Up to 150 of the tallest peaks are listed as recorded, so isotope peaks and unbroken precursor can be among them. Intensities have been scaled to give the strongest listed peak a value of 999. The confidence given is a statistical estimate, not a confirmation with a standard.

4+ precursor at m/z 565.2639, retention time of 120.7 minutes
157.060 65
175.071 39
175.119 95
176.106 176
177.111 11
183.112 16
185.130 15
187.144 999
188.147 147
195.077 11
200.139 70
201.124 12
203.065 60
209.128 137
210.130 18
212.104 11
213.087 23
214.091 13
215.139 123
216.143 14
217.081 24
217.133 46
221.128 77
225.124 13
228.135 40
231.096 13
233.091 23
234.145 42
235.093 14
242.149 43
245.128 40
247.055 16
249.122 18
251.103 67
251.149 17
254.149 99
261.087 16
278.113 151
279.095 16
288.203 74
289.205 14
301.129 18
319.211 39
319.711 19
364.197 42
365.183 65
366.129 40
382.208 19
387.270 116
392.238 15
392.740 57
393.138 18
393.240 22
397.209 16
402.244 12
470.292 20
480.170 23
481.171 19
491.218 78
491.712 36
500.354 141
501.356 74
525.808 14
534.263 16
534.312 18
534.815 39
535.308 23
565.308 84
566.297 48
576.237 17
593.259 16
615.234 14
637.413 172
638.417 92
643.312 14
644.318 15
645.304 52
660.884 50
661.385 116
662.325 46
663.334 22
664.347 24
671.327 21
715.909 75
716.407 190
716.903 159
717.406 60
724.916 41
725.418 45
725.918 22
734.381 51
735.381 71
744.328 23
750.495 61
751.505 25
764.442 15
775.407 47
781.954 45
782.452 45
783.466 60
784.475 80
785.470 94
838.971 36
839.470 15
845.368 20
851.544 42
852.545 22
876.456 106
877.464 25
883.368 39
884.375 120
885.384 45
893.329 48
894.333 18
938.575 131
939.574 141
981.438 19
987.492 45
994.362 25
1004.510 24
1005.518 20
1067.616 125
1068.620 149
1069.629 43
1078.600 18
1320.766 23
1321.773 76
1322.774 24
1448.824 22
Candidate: FTDYSHLQC[Methylthio]IQTIQHYSK (prob. 90%)
Theoretical neutral mass: 2257.0296 Da
Precursor mass error: -1.4 ppm
Matched intensity: 8%
Source protein: Elongator complex protein 2 (ELP2, P42935)
Location: 88-105
Protein's organism: Saccharomyces cerevisiae
Annotation: 234.145 is y2 | 397.209 is y3 | 534.263 is y4 | 662.325 is y5 | 775.407 is y6 | 876.456 is y7 | 1004.510 is y8 | 249.122 is b2 | 644.318 is y5-H2O | 645.304 is y5-NH3 | 987.492 is y8-NH3 | 221.128 is a2 | 663.334 is y5 13C | 877.464 is y7 13C | 1005.518 is y8 13C

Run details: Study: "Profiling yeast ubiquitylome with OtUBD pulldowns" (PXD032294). Source organism: Saccharomyces cerevisiae. The sample: material: whole cell lysate, affinity pulldown eluate; medium: YPD; time: mid-exponential phase. The peptides come from proteins digested with trypsin. For these measurements the instrument was Q Exactive.